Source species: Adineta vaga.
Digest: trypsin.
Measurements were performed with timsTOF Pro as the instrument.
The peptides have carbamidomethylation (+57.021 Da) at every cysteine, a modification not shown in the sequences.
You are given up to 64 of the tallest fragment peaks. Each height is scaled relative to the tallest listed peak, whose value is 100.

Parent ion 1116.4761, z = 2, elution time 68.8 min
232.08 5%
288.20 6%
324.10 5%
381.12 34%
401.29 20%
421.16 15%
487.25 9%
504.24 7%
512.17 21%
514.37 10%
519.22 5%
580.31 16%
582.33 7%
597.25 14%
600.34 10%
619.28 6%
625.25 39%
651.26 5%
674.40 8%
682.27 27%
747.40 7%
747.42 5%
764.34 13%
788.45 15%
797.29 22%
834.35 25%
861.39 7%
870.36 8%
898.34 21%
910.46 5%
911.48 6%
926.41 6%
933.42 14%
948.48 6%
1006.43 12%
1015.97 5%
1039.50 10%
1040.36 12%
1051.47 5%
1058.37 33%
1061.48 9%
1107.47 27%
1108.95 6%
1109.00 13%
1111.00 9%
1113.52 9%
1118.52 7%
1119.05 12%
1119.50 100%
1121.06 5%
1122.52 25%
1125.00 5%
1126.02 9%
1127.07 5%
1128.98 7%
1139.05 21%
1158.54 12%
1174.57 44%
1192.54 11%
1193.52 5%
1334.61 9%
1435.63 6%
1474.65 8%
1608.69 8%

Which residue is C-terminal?
Arginine, R.

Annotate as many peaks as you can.
288.20 = y2 | 324.10 = internal YC | 381.12 = b3 | 401.29 = y3 | 512.17 = b4 | 514.37 = y4 | 597.25 = a5 | 625.25 = b5 | 674.40 = y5 | 682.27 = b6 | 788.45 = y6 | 797.29 = b7 | 898.34 = b8 | 926.41 = y15 2+ | 948.48 = y7 | 1006.43 = y16 2+ | 1040.36 = b9-H2O | 1058.37 = b9 | 1107.47 = precursor-H2O 2+ | 1174.57 = y9 | 1334.61 = y10 | 1435.63 = y11

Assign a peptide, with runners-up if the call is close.
GYCMLGDTCPECNCILLR (0.99)
Likely co-fragmented peptide: LSQSALFYEMQVTKDDEAR [z=2] - 487.25 = b5 | 600.34 = b6 | 747.40 = b7 | 910.46 = b8